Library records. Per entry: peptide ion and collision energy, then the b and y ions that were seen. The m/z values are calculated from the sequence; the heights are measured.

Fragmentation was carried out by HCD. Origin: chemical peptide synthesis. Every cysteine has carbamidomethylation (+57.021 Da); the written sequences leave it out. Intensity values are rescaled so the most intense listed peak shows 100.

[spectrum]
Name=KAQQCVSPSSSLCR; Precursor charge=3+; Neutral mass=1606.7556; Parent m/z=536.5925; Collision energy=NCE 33
MZ | INTENSITY % | assignment
:-: | :-: | :-:
175.119 | 35 | y1
200.139 | 5 | b2
228.632 | 10 | b4²⁺
268.136 | 1 | y4²⁺
308.647 | 23 | b5²⁺
328.198 | 9 | b3
335.150 | 7 | y2
358.181 | 1 | b6²⁺
401.697 | 36 | b7²⁺
403.695 | 59 | y7²⁺
447.211 | 7 | y8²⁺
448.234 | 11 | y3
456.257 | 17 | b4
535.266 | 21 | y4
616.287 | 37 | b5
622.298 | 44 | y5
709.330 | 52 | y6
715.356 | 26 | b6
802.388 | 21 | b7
806.383 | 100 | y7
893.415 | 22 | y8

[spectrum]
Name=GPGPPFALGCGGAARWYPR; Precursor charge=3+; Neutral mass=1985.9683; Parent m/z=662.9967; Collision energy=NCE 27
MZ | INTENSITY % | assignment
:-: | :-: | :-:
136.074 | 20 | Y immonium
155.081 | 46 | b2
175.119 | 16 | y1
212.103 | 12 | b3
309.156 | 29 | b4
517.270 | 11 | y9²⁺
553.277 | 12 | b6
597.285 | 16 | y10²⁺
625.796 | 37 | y11²⁺
682.338 | 39 | y12²⁺
717.857 | 17 | y13²⁺
791.391 | 29 | y14²⁺
839.917 | 100 | y15²⁺
916.954 | 65 | y17²⁺

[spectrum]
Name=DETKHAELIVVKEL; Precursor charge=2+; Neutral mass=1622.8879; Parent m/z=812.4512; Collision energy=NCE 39
MZ | INTENSITY % | assignment
:-: | :-: | :-:
132.102 | 16 | y1
245.077 | 80 | b2
346.124 | 13 | b3
389.239 | 77 | y3
406.183 | 28 | b7²⁺
462.725 | 59 | b8²⁺
474.219 | 6 | b4
488.308 | 14 | y4
519.267 | 17 | b9²⁺
568.801 | 7 | b10²⁺
611.278 | 8 | b5
682.315 | 30 | b6
811.358 | 52 | b7
924.442 | 100 | b8
1037.526 | 49 | b9
1136.595 | 31 | b10

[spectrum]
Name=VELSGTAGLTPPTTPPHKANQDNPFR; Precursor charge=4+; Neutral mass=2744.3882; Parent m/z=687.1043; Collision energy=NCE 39
MZ | INTENSITY % | assignment
:-: | :-: | :-:
175.119 | 64 | y1
229.118 | 68 | b2
322.187 | 4 | y2
342.202 | 7 | b3
419.240 | 20 | y3
533.283 | 61 | y4
545.275 | 8 | y9²⁺
587.304 | 8 | b6
606.308 | 19 | y16³⁺
613.805 | 34 | y10²⁺
648.310 | 10 | y5
662.331 | 21 | y11²⁺
710.858 | 100 | y12²⁺
715.362 | 8 | b8
761.381 | 15 | y13²⁺
776.369 | 7 | y6
860.432 | 25 | y15²⁺
890.411 | 16 | y7
908.958 | 23 | y16²⁺
961.449 | 42 | y8
1089.544 | 19 | y9
1226.603 | 11 | y10
1323.655 | 23 | y11
1420.708 | 26 | y12
1422.747 | 7 | b15

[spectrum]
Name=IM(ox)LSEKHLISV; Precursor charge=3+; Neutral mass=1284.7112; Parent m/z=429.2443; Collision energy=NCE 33
MZ | INTENSITY % | assignment
:-: | :-: | :-:
118.086 | 78 | y1
205.118 | 100 | y2
261.127 | 67 | b2
374.211 | 13 | b3
428.223 | 41 | b7²⁺
484.765 | 15 | b8²⁺
586.821 | 8 | y10²⁺
855.439 | 17 | b7
912.515 | 11 | y8
968.523 | 10 | b8